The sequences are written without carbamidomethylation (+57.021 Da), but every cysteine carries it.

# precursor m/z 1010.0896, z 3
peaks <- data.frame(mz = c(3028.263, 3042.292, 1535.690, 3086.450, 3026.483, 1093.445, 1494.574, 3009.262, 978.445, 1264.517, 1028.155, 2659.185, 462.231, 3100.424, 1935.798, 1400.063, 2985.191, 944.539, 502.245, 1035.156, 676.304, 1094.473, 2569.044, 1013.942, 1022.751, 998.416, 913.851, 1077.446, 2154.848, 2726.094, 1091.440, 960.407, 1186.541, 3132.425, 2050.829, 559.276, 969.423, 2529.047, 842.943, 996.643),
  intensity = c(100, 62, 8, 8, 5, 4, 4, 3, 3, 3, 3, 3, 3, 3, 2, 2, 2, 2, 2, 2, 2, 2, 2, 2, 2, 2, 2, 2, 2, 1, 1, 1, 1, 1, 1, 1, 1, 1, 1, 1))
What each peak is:
mz,ion
462.231,y4
978.445,y8
1093.445,y9 +D
1077.446,y19++
502.245,b5
559.276,b6 +G
1494.574,b13
1935.798,b18
2050.829,b19 +D
960.407,y8-H2O
3028.263,precursor
Peptide call: SLTEAGCRPCSCDPSGSIDECNIETGR
Estimated probability: 90%
Molecular formula: C116H190N38O49S4
Theoretical neutral mass: 3027.2427 Da
Bond coverage: 7 of 26
Protein's organism: Homo sapiens
Measured neutral mass: 3027.247 Da
Cleavage: one end was not made by the enzyme
Order taken from the database: S1-A5, C7-R8, P9-D13, P14-I18, E20-I23, E24-R27

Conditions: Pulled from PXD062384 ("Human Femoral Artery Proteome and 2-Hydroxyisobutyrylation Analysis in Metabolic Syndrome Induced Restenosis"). Sample: Homo sapiens. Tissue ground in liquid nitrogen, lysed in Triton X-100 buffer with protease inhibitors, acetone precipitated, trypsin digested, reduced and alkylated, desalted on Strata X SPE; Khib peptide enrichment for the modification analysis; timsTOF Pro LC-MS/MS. For digestion, trypsin was used. The mass spectrometer was timsTOF Pro. These are deconvoluted peaks, so an ion of higher charge, the precursor included, can appear at its 1+ m/z.